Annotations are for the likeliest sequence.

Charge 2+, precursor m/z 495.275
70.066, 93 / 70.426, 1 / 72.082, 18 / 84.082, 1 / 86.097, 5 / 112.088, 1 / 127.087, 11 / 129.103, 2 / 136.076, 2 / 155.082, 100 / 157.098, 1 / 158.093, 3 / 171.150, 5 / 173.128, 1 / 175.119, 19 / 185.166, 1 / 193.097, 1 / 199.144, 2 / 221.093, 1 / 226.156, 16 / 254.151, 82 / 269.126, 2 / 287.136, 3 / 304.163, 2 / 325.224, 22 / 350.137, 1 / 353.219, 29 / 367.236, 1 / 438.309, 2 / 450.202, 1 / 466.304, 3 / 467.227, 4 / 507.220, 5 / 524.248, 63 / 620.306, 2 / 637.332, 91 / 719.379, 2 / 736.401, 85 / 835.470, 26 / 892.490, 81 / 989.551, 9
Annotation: 175.119 y1, 304.163 y2, 467.227 y3, 524.248 y4, 637.332 y5, 736.401 y6, 835.470 y7, 892.490 y8, 155.082 b2, 254.151 b3, 353.219 b4, 466.304 b5, 158.093 y1-NH3, 287.136 y2-NH3, 450.202 y3-NH3, 507.220 y4-NH3, 620.306 y5-NH3, 719.379 y6-NH3, 127.087 a2, 226.156 a3, 325.224 a4, 438.309 a5, 989.551 prec, 129.103 internal GV-CO, 157.098 internal GV, 171.150 internal VV-CO, 193.097 internal GY-CO, 199.144 internal VV, 221.093 internal GY, 350.137 internal GYE, 70.066 imm P, 72.082 imm V, 86.097 imm L/I, 112.088 imm R-NH3, 136.076 imm Y
Best candidate: PGVVIGYER (confidence 99%)
Modified residues: none
Elemental formula: C45H72N12O13
Explained intensity: 99%
Bond coverage: 8 of 8
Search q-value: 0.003
Neutral mass: 988.535 Da

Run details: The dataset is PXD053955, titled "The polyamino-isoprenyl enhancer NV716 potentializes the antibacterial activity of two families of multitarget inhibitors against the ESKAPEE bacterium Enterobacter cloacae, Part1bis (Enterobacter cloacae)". Biological source: Enterobacter cloacae. Conditions of this sample: strain: ATCC 23355; material: cell lysate; extract: streptavidin enrichment of click-labelled proteins. For digestion, trypsin was used. Tandem mass spectra were obtained on Q Exactive Plus. Fragment m/z values are singly charged equivalents where a charge could be assigned, and as recorded otherwise.